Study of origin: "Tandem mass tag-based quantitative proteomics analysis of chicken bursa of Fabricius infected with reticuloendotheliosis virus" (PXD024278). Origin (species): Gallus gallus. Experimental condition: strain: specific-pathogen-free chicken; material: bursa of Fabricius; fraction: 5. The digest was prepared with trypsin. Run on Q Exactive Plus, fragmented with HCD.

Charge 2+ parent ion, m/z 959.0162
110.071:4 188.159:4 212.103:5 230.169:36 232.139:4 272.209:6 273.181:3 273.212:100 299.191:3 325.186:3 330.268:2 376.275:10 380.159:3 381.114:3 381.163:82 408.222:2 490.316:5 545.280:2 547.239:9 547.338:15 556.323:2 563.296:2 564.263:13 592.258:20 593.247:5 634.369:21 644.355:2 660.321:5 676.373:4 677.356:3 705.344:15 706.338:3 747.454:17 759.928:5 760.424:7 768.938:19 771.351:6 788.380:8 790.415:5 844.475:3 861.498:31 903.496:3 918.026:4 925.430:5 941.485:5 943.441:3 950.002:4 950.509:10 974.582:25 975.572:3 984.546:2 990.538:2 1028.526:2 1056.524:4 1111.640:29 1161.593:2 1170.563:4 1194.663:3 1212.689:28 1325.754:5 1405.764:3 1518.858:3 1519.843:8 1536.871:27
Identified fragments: {"y1": 376.275, "y2": 490.316, "y3": 547.338, "y4": 634.369, "y5": 747.454, "y6": 861.498, "y7": 974.582, "y8": 1111.640, "y8 2+": 556.323, "y9": 1212.689, "y12": 1536.871, "y12 2+": 768.938, "b1": 381.163, "b3": 592.258, "b4": 705.344, "b6": 943.441, "b7": 1056.524, "y6-NH3": 844.475, "y12-H2O": 1518.858, "y12-NH3": 1519.843, "y12-H2O 2+": 759.928, "y12-NH3 2+": 760.424, "b5-H2O": 788.380, "b6-H2O": 925.430, "a3": 564.263, "prec-H2O 2+": 950.002, "prec-NH3 2+": 950.509, "int. PN": 212.103, "int. PNL": 325.186, "int. PNLTH": 563.296, "int. PNLTHL": 676.373, "Imm-H": 110.071, "intact tag": 230.169}
Call: (+229.16)-C(+47.98)PNLTHLNLSGNK(+229.16) - 90%
PTMs: a TMT 6/10/11-plex tag on the N-terminus, trioxidation on C1 and a TMT 6/10/11-plex tag on K13
Calculated mass: 1916.0191 Da
Matched intensity: 69%
Bond coverage: 11 of 12
Protein match: Acidic leucine-rich nuclear phosphoprotein 32 family member (ANP32A, A0A8V0Z1K7)
Protein positions: 124-136
Species: Gallus gallus
Observed mass: 1916.018 Da
Order taken from the database: P2-N3